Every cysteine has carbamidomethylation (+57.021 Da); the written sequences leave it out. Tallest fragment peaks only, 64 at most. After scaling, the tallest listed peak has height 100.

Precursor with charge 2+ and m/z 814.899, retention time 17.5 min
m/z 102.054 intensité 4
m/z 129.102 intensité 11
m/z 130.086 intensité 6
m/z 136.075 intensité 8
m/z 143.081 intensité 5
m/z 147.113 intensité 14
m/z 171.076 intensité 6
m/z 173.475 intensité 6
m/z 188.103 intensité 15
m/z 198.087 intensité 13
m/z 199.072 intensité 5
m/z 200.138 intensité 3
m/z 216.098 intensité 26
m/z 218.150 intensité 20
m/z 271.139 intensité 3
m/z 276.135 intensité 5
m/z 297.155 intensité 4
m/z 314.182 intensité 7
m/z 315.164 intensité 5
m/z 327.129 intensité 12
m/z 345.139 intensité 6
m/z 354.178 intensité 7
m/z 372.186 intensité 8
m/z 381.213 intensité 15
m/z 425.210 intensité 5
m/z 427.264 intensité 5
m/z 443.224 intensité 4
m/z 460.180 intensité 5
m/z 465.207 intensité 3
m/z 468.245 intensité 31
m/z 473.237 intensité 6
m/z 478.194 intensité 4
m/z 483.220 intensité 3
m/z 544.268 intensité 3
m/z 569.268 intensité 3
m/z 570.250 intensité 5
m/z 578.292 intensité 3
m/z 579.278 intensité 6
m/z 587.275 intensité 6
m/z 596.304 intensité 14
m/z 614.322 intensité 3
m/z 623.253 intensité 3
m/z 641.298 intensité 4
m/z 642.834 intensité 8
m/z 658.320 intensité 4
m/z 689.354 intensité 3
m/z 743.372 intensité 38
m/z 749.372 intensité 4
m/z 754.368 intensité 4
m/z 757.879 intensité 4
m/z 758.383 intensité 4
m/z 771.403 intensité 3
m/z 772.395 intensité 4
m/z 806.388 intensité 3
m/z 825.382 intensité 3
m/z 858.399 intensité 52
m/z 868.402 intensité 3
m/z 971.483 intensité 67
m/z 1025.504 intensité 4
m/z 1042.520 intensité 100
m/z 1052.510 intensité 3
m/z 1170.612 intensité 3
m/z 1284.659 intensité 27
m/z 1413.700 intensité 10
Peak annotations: y1 +K (147.11) | y2 +A (218.15) | y3 +Y (381.21) | y4 +S (468.25) | y5 +Q (596.30) | y6 +F (743.37) | y6++ (372.19) | y7 +D (858.40) | y8 +L (971.48) | y9 +A (1042.52) | y10 +K[GG] (1284.66) | y10++ (642.83) | y11 +E (1413.70) | y12++ +T (757.88) | b2 +NT (216.10) | b3 +E (345.14) | b4 +K[GG] (587.28) | b5 +A (658.32) | b6 +L (771.40) | y1-H2O (129.10) | y1-NH3 (130.09) | y2-H2O (200.14) | y5-H2O (578.29) | y5-NH3 (579.28) | b2-H2O (198.09) | b2-NH3 (199.07) | b3-H2O (327.13) | b4-H2O (569.27) | b4-NH3 (570.25) | b6-NH3 (754.37) | a2 (188.10) | precursor-NH3++ (806.39) | internal FQ (276.14) | internal K[GG]A (314.18) | internal K[GG]AL (427.26) | internal EK[GG]A (443.22) | internal TEK[GG] (473.24) | internal DFQS (478.19) | internal TEK[GG]A (544.27) | imm E (102.05) | imm Y (136.08) | y12++ iso1 (758.38)
Likeliest peptide: NTEK[GG]ALDFQSYAK
How sure: 99%
Modified residues: a diglycine remnant of ubiquitin on K4
Elemental formula: C71H109N19O25
Cleavages seen: 12 of 12
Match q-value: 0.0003
Source protein: 7-alpha-hydroxycholest-4-en-3-one 12-alpha-hydroxylase (Cyp8b1, O88962)
Organism: Mus musculus
Residues whose order the peaks leave open: none

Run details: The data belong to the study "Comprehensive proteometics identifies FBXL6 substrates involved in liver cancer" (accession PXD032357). Organism: Mus musculus. The sample: material: liver tissue; health: tumour-adjacent tissue. Protein cleavage by trypsin. Spectra were recorded on Orbitrap Fusion using HCD fragmentation.